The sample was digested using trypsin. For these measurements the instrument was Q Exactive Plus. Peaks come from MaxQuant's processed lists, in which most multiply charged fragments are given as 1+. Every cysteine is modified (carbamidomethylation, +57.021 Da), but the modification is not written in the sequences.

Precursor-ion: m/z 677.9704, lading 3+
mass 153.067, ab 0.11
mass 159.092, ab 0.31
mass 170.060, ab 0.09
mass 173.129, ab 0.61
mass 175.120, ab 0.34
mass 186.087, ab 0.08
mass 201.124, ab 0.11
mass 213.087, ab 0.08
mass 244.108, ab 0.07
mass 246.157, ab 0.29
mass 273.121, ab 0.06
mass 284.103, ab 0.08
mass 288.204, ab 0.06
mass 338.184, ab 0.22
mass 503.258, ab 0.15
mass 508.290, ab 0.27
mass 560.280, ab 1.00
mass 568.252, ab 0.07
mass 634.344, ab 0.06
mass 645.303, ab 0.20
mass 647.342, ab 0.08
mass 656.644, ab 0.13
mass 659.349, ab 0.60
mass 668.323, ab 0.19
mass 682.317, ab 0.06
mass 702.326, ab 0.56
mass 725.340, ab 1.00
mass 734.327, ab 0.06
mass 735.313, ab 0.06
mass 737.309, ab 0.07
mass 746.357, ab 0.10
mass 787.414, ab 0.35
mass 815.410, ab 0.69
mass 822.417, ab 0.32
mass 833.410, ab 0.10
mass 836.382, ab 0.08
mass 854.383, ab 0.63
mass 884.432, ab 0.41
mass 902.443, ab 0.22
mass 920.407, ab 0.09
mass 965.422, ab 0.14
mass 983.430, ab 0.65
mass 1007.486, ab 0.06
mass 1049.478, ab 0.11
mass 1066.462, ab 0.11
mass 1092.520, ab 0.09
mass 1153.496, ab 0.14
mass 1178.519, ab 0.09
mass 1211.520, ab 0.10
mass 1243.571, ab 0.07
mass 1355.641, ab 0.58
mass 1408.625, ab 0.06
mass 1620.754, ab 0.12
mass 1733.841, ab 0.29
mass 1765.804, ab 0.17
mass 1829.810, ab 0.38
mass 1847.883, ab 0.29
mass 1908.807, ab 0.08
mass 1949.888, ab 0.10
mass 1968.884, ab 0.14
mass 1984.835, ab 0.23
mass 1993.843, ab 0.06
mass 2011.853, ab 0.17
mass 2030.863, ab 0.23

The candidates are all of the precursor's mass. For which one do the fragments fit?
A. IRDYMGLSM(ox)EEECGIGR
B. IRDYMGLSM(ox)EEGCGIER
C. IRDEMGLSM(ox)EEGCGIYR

Answer: C

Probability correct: 99%
Explained peaks: y(6) (725.340), b(7) (815.410), y(8) (983.430), y(7) (854.383), internal LS-CO (173.129), b(6) (702.326), b(8)-H2O (884.432), a(7) (787.414), y(1) (175.120), y(4) (508.290), y(2) (338.184), b(8) (902.443), b(5) (645.303), y(5) (668.323), y(10)-CH4SO (1153.496), y(8)-H2O (965.422), internal LS (201.124), y(9)-CH4SO (1066.462), b(9) (1049.478), b(10) (1178.519), y(7)-H2O (836.382), b(11)-CH4SO (1243.571)